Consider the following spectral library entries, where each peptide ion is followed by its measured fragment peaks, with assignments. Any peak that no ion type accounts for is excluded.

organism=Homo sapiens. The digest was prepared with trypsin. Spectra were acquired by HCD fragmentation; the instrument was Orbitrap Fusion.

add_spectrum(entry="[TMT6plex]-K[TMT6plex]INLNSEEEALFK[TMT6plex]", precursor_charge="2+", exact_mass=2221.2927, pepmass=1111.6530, ions=[(1103.145,100.0,"prec-NH3++"),(230.170,91.4,"tag ion"),(587.428,75.2,"b1"),(376.275,63.5,"y1"),(523.344,55.9,"y2"),(1102.646,48.7,"prec-H2O++"),(793.943,46.2,"b10++"),(1586.883,39.5,"b10"),(1699.964,39.5,"b11"),(1515.844,36.8,"b9"),(707.465,33.9,"y4"),(1635.878,33.1,"y12"),(636.429,33.0,"y3"),(1522.797,29.6,"y11"),(1041.682,29.0,"b5"),(814.556,25.9,"b3"),(700.511,25.0,"b2"),(836.506,24.9,"y5"),(758.424,24.5,"b9++"),(1181.624,24.0,"y8"),(1386.795,23.4,"b8"),(1295.673,22.7,"y9"),(1847.030,22.3,"b12"),(927.640,21.5,"b4"),(965.552,20.3,"y6"),(850.484,20.1,"b11++"),(1257.750,19.8,"b7"),(559.433,15.4,"a1"),(672.520,14.0,"a2"),(1408.745,13.1,"y10"),(899.646,12.2,"a4")])
ID confidence: high

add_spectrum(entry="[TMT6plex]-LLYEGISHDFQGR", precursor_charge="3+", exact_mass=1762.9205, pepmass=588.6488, ions=[(805.467,100.0,"b5"),(622.294,64.7,"y5"),(846.385,59.8,"y7"),(110.071,38.5,"imm(H)"),(507.267,37.7,"y4"),(759.353,36.6,"y6"),(619.402,35.4,"b3"),(456.338,32.5,"b2"),(380.180,29.8,"y6++"),(423.696,27.5,"y7++"),(918.551,26.0,"b6"),(748.444,23.7,"b4"),(1005.583,22.0,"b7"),(343.254,16.1,"b1"),(136.076,15.3,"imm(Y)"),(890.555,12.9,"a6"),(225.098,12.2,"internal SH"),(230.170,11.8,"tag ion"),(629.337,10.2,"b9++"),(1016.490,9.5,"y9"),(175.119,8.3,"y1"),(987.571,8.3,"b7-H2O"),(508.749,8.1,"y9++"),(828.374,6.8,"y7-H2O"),(102.055,6.4,"imm(E)"),(582.642,6.3,"prec-H2O+++"),(253.093,5.5,"internal HD"),(340.125,5.3,"internal SHD"),(232.140,5.3,"y2"),(315.258,4.9,"a1"),(720.450,4.7,"a4"),(1145.536,4.6,"y10"),(591.405,4.5,"a3"),(197.103,4.4,"internal SH-CO")])
ID confidence: high

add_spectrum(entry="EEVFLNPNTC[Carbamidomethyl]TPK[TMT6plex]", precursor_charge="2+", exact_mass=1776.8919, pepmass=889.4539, ions=[(1046.550,100.0,"y7"),(473.328,66.7,"y2"),(835.450,24.4,"y5"),(358.160,24.1,"b3"),(259.092,23.4,"b2"),(1160.592,23.4,"y8"),(230.170,21.8,"tag ion"),(734.407,16.5,"y4"),(120.081,15.3,"imm(F)"),(574.377,15.0,"y3"),(376.275,13.5,"y1"),(340.150,12.6,"b3-H2O"),(523.778,10.3,"y7++"),(1029.524,9.0,"y7-NH3"),(949.497,8.6,"y6"),(505.230,7.2,"b4"),(233.165,6.6,"internal FL-CO"),(1143.572,6.2,"y8-NH3"),(1273.673,5.5,"y9"),(261.160,5.4,"internal FL"),(247.144,4.9,"internal VF"),(375.201,4.7,"internal FLN"),(212.103,4.6,"internal NP"),(313.151,4.5,"internal PNT"),(231.098,4.2,"a2"),(1028.541,4.2,"y7-H2O"),(487.219,4.0,"b4-H2O"),(824.935,3.9,"y12++"),(515.266,3.9,"y7-NH3++")])
ID confidence: high